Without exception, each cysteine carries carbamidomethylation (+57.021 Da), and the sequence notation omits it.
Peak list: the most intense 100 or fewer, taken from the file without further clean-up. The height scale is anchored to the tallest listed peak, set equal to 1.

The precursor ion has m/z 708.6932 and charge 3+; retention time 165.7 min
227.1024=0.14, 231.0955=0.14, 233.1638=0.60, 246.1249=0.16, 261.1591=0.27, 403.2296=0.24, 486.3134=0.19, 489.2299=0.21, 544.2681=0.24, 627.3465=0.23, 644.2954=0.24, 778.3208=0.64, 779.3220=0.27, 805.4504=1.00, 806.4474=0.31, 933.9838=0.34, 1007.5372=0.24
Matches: {"FIELSGEVNQAMPEYVLGK": "60%"}
Neutral mass: 2123.058 Da
Peaks accounted for:
  227.1024 PE internal
  233.1638 a2
  261.1591 b2
  403.2296 y7^2+
  805.4504 y7
  806.4474 y7 iso1
  1007.5372 y9

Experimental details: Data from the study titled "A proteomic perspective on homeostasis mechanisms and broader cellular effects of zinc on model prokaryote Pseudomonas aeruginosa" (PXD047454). The sample was prepared from Pseudomonas aeruginosa PAO1. Sample details: material: cells; medium: M9 minimal medium; time: 16 h (mid-log phase). Enzyme: trypsin. Instrument | Q Exactive.